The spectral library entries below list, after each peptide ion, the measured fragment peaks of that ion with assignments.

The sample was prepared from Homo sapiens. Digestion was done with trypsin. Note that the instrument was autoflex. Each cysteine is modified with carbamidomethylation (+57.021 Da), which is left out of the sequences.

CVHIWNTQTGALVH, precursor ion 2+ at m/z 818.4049
329.126 206
355.232 203
376.122 209
379.151 224 b3-H2O
385.205 244
397.165 999 b3
454.230 198
496.286 243 y5
510.246 610 b4
561.759 390 b9-H2O^2
572.309 374
591.760 252
597.329 282 y6
599.771 390
609.842 228
632.283 220
634.796 290 b11^2
679.376 208
682.338 370 b12-H2O^2
688.854 252 y12^2
689.359 637
690.337 211
691.847 255
694.863 209
696.323 590 b5
726.390 265
758.496 254
759.345 325
786.722 228
797.859 211
800.879 198
809.399 831 prec-H2O^2
811.376 360
820.364 198
923.477 232
940.476 285 y9
1126.564 785 y10
1240.655 250
1251.602 206
1377.726 209
Certainty: 0.99

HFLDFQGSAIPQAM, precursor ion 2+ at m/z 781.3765
226.115 77
251.100 101
277.156 207
297.156 107 internal PQA
398.163 146
429.180 218 y4-NH3
446.207 999 y4
448.206 153
491.290 102
513.244 118 b4
593.292 87
600.318 115
600.827 134
606.280 124
618.312 76
627.378 174
660.309 84 b5
674.371 154
704.846 80
706.844 84 b13^2
729.351 96
730.359 111
769.349 173
772.889 111
783.366 81
788.368 118 b6
882.438 117
932.413 78 b8
935.476 85
969.462 384
969.532 163
970.539 285
986.446 96 b9-NH3
1003.458 598 b9
1070.512 239
1084.560 257
1116.546 728 b10
1171.558 633
1284.637 466
1285.658 165
Certainty: 0.99

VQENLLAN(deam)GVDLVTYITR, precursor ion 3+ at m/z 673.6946
338.204 170
350.224 174
389.253 174 y3
392.178 106
453.195 146
470.745 119
480.247 113
483.273 145
487.256 116
501.759 99
502.307 137
522.252 101
522.764 99
552.311 236 y4
555.310 215
571.266 160
584.303 445 b5
600.829 99
638.339 110
640.297 119
653.358 649 y5
675.300 201
690.259 118
697.386 246 b6
717.379 113
750.859 107
752.432 137 y6
755.418 137
774.407 115
794.374 104
829.376 105
866.524 110
896.480 154 y16^2
923.453 143 b9-NH3
933.389 156
940.479 209 b9
964.536 345
965.560 103
980.542 999 y8
1154.552 150 b11
Certainty: 0.85